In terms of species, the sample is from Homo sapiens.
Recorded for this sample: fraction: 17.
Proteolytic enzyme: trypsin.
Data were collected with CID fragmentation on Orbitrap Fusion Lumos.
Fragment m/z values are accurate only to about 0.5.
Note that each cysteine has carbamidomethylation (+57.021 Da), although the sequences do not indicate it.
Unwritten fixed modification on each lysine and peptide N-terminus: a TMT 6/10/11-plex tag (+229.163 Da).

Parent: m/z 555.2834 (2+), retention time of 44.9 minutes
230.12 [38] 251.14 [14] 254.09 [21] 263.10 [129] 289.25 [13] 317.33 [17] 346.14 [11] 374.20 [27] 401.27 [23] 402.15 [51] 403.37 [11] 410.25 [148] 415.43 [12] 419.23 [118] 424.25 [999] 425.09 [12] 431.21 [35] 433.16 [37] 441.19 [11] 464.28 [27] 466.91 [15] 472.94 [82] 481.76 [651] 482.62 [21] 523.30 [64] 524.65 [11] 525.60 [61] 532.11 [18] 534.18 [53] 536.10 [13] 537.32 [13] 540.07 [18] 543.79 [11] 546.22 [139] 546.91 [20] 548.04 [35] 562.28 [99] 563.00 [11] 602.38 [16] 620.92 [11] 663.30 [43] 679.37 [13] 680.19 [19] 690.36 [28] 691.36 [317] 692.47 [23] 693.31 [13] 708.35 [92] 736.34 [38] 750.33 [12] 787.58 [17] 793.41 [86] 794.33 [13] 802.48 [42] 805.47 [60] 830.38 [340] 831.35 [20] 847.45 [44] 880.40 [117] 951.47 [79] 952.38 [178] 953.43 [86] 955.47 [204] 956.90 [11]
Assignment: SGGMERPF (99%)
PTMs: only the fixed ones
Molecular formula: C45[13C]4H77N12[15N]O14S
Precursor mass error: -1.4 ppm
Explained intensity: 52%
Cleavages seen: 7 of 7
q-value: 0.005
Source protein: Neutral alpha-glucosidase AB (GANAB, Q14697)
Species: Homo sapiens
Observed mass: 1108.552 Da
Ion assignments:
b6++	424.25
b6-NH3	830.38
b5	691.36
precursor-H2O++	546.22
y2	263.10
y3	419.23
b4	562.28
y7	793.41
b7++	472.94
y3-NH3	402.15
b6	847.45
a5	663.30
y6	736.34
b3	431.21
b2	374.20
y3-H2O	401.27
b5 13C	692.47
b6-NH3 13C	831.35
y7 13C	794.33